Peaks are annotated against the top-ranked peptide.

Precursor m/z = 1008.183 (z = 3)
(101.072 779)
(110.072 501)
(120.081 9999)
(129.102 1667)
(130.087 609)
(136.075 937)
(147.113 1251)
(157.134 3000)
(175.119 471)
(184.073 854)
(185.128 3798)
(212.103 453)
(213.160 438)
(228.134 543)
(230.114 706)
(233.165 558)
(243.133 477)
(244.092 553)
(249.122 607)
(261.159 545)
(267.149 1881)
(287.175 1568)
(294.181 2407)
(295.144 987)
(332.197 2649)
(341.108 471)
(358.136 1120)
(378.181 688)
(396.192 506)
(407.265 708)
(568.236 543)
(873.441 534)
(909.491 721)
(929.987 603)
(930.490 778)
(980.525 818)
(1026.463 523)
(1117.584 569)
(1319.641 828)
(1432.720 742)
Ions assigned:
147.11 y1
294.18 y2
407.27 y3
909.49 y8
980.53 y9
1117.58 y10
1319.64 y12
1432.72 y13
873.44 y16^2
929.99 y17^2
185.13 b2
332.20 b3
129.10 y1-H2O
130.09 y1-NH3
157.13 a2
212.10 internal TQ-H2O
213.16 internal VL
228.13 internal QV
230.11 internal TQ
233.17 internal LF-CO
243.13 internal LE
244.09 internal DQ
249.12 internal FT
261.16 internal LF
267.15 internal FF-CO
295.14 internal FF
358.14 internal QND
378.18 internal FFT-H2O
396.19 internal FFT
101.07 Imm-Q
110.07 Imm-H
120.08 Imm-F
930.49 y17^2 M+1
Best candidate: ALFFTQNDQVLEAILSDHAC[+57.0215]GATLIFK (probable)
Modifications: carbamidomethylation on C20
Molecular formula: C137H212N34O41S
Taxon: Neurospora crassa
Observed mass: 3021.527 Da

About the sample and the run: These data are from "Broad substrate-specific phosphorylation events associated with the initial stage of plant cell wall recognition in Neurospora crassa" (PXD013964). Taxonomy: Neurospora crassa. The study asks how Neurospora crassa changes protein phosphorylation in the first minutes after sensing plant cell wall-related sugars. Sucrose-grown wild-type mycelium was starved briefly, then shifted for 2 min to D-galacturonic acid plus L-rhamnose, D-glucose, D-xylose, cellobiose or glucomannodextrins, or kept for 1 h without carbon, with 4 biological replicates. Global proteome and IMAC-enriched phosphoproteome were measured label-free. Sample details: strain: FGSC 2489; genotype: wild type; medium: Vogel's salts, pre-grown on 2% sucrose; treatment: glucomannodextrins; dose: 2 mM; time: 2 minute. Digestion was done with trypsin. Mass spectrometer: Q Exactive.